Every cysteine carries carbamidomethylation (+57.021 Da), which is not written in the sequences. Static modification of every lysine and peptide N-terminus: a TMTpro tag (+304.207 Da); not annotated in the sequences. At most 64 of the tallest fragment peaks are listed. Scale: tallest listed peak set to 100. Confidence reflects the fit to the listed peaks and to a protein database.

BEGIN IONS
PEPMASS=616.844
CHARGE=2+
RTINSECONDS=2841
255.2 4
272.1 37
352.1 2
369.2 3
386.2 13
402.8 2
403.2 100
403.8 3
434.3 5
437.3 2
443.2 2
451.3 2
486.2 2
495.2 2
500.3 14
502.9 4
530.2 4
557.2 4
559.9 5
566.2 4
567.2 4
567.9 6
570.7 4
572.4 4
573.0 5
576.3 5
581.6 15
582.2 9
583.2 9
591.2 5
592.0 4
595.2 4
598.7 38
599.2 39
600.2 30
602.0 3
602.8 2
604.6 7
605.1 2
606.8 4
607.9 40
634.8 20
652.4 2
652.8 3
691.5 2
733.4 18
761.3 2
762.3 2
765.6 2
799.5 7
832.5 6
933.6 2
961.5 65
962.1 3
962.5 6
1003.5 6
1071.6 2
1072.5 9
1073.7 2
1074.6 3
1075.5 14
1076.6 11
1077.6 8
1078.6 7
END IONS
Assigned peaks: {"y2-NH3": 255.2, "y2": 272.1, "b1": 434.3, "y4": 500.3, "prec-H2O++": 607.9, "b4": 733.4, "y7": 799.5, "b5": 832.5, "b6": 961.5}
Proposed peptide: EAVEVEPR (very likely, 95%)
Chemical formula: C47[13C]7H90N12[15N]2O18
Calculated monoisotopic mass: 1231.6733 Da
Matched intensity: 30%
Bond coverage: 4 of 7
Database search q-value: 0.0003
Species: Streptomyces formicae
Order not shown by the fragments: A2-E4, P7-R8

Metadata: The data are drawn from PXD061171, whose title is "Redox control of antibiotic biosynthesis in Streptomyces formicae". The sample under study is from Streptomyces formicae. Conditions of this sample: material: whole-cell biomass; medium: SFM agar; time: 5 days growth. Protease used: trypsin. The peptide ions were fragmented by CID; the mass spectrometer was Orbitrap Eclipse. Fragment masses are of low resolution, good to about 0.5 m/z.